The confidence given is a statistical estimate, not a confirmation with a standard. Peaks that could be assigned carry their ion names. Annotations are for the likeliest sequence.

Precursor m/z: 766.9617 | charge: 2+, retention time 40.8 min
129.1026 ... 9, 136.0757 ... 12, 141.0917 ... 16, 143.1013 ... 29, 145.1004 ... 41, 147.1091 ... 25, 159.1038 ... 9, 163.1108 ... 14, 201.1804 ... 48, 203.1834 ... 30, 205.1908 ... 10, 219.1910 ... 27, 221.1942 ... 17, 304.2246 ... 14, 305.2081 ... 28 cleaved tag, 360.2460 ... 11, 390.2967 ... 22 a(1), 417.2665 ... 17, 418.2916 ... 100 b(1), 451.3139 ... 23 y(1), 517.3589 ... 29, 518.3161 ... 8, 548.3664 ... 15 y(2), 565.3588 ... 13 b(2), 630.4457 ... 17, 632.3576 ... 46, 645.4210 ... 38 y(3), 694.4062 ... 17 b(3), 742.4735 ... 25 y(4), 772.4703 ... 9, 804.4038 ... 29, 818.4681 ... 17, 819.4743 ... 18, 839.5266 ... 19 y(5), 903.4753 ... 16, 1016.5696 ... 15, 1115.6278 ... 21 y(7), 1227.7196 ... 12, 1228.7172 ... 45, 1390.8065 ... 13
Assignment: (+304.21)-IFEPPPPK(+304.21) (prob. 99%)
Mods: an iTRAQ 8-plex tag on the N-terminus and an iTRAQ 8-plex tag on K8; Elemental formula: C60[13C]14H117N15[15N]2O17; Theoretical neutral mass: 1531.9224 Da; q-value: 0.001

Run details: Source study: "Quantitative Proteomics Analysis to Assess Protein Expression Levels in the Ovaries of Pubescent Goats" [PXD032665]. Sample from Capra hircus. Experimental condition: strain: Anhui white goat; material: ovary; itraq mix: prepubertal and pubertal ovaries. Proteins were cut into peptides with trypsin. Acquired on Q Exactive HF.